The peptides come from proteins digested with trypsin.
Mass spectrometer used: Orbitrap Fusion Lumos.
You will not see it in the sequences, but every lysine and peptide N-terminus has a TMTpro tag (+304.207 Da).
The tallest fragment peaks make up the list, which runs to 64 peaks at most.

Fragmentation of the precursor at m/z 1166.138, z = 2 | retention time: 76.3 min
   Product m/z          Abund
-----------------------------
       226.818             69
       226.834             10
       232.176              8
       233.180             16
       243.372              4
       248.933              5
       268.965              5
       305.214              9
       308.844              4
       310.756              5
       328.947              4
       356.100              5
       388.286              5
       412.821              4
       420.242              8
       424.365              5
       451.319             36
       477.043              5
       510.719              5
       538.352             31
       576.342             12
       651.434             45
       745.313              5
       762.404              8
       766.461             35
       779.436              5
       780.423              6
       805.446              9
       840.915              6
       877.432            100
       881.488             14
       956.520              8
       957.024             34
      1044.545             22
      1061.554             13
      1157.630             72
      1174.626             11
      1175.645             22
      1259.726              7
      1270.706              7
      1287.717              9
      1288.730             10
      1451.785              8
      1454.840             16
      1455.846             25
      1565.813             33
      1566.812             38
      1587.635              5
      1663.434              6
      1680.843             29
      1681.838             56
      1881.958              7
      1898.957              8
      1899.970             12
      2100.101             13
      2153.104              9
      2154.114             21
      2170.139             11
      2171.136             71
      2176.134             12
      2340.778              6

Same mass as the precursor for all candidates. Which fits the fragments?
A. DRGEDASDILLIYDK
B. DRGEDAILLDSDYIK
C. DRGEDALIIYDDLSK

C, which is DRGEDALIIYDDLSK.

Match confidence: 99%
Interpreted peaks: 305.214 -> cleaved tag | 420.242 -> b1 | 451.319 -> y1 | 538.352 -> y2 | 576.342 -> b2 | 651.434 -> y3 | 762.404 -> b4 | 766.461 -> y4 | 840.915 -> b12^2 | 877.432 -> b5 | 881.488 -> y5 | 956.520 -> y14^2 | 1044.545 -> y6 | 1061.554 -> b7 | 1157.630 -> y7 | 1174.626 -> b8 | 1259.726 -> a9 | 1270.706 -> y8 | 1287.717 -> b9 | 1288.730 -> b9 isotope | 1454.840 -> y10 | 1455.846 -> y10 isotope | 1565.813 -> b11 | 1566.812 -> b11 isotope | 1680.843 -> b12 | 1681.838 -> b12 isotope